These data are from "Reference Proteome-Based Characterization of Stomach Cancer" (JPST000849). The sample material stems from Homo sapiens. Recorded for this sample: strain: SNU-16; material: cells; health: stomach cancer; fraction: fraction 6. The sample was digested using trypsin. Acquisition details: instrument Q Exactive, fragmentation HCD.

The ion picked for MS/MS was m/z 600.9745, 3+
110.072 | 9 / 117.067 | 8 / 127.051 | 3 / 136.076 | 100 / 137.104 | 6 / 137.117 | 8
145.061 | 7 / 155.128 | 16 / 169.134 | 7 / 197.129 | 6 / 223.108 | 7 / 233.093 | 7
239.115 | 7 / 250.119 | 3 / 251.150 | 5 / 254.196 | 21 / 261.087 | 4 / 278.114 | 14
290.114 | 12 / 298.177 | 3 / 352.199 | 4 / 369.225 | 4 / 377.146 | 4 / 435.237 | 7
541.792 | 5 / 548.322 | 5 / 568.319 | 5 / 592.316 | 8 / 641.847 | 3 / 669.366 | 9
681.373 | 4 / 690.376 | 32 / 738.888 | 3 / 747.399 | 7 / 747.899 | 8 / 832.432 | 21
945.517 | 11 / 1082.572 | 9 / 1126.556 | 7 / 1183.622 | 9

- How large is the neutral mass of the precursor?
  The value is 1799.902 Da, the product of (m/z − 1.00728) and 3.

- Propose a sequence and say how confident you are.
  GSYNPVTHIYTAQDVK[+8.0142], high, 99%

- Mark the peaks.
  y1 155.13; y2 254.20; y3 369.23; y5 568.32; y6 669.37; y7 832.43; y8 945.52; y9 1082.57; y9(2+) 541.79; y10 1183.62; y10(2+) 592.32; y11(2+) 641.85; y12(2+) 690.38; y13(2+) 747.40; b2 145.06; y1-H2O 137.12; y3-NH3 352.20; y12-H2O(2+) 681.37; y13-NH3(2+) 738.89; b2-H2O 127.05; b3-H2O 290.11; a2 117.07; internal PV-CO 169.13; internal PV 197.13; internal TH 239.12; internal YN-CO 250.12; internal HI 251.15; internal YN 278.11; internal PVT 298.18; internal PVTH 435.24; internal PVTHI 548.32; H immonium 110.07; Y immonium 136.08; y13(2+) iso1 747.90

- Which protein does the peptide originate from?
  Beta-hexosaminidase subunit alpha (HEXA, P06865), residues 225 to 240.

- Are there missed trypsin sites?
  Missed cleavages: none.

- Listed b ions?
  b2.

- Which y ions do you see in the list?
  y1, y2, y3, y5, y6, y7, y8, y9, y10, y11, y12 and y13.